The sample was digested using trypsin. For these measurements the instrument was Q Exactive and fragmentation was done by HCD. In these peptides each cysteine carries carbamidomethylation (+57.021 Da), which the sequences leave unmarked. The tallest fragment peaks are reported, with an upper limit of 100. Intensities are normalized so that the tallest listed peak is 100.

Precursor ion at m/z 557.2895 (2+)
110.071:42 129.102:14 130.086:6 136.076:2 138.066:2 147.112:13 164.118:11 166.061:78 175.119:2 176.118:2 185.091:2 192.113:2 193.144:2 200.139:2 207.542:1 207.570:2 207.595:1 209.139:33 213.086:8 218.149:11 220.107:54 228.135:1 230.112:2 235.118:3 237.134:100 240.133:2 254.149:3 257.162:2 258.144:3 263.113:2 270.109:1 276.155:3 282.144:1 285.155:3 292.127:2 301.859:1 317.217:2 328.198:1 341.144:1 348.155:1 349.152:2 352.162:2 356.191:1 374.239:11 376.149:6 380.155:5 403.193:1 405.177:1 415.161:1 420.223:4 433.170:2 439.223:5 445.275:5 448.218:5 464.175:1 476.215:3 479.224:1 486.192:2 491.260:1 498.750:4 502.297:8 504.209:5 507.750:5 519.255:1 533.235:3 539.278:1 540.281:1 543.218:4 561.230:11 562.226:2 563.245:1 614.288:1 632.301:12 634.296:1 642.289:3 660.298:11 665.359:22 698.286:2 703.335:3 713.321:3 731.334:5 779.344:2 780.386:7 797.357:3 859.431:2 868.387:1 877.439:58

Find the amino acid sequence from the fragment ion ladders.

Precursor m/z = 557.2895, charge = 2+, neutral mass = 1112.564 Da.

Starting from water plus a proton (19.018), the y series reads from the C-terminus:
y1 147.112: +128.094 = K
y2 218.149: +71.037 = A
y3 317.217: +99.068 = V
y4 374.239: +57.022 = G
y5 445.275: +71.036 = A
y6 502.297: +57.022 = G
y7 665.359: +163.062 = Y
y8 780.386: +115.027 = D
y9 877.439: +97.053 = P
From the last y ion up to MH+: 236.13 = a gap (could be H + V, in either order)

The b-ion series, read from the N-terminus, with a start of 1.007 (one proton):
b2 237.134: +236.127 = a gap (could be H + V, in either order)
b 797.357: +560.223 = a stretch of undetermined residues
Subtract the last b ion from the whole peptide (MH+, less water): 298.20 = a stretch of undetermined residues

These steps get as far as <gap 236.127>PDYGAGVAK, leaving the gaps open.

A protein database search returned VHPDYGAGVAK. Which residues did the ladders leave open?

VH weighs 236.127, for the gap of 236.127.
The whole peptide comes to 1112.561 Da, against 1112.564 measured.

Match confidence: very high, 99%
Peaks accounted for:
- b2, 237.13
- y9, 877.44
- immonium H, 110.07
- a2, 209.14
- y7, 665.36
- y1-H2O, 129.10
- y1, 147.11
- PDYGAG internal, 561.23
- y4, 374.24
- y2, 218.15
- y6, 502.30
- PD internal, 213.09
- y8, 780.39
- y1-NH3, 130.09
- PDY internal, 376.15
- y10²⁺, 507.75
- PDYGA internal, 504.21
- y5, 445.28
- y9²⁺, 439.22
- y10-H2O²⁺, 498.75
- GAGV internal, 285.16
- b8, 797.36
- HP internal, 235.12
- y2-H2O, 200.14
- PDYG internal, 433.17
- YGAG internal, 349.15
- y3, 317.22
- y9-H2O, 859.43
- YGA internal, 292.13
- b8-H2O, 779.34
- PD-CO internal, 185.09
- immonium Y, 136.08
- AGV internal, 228.14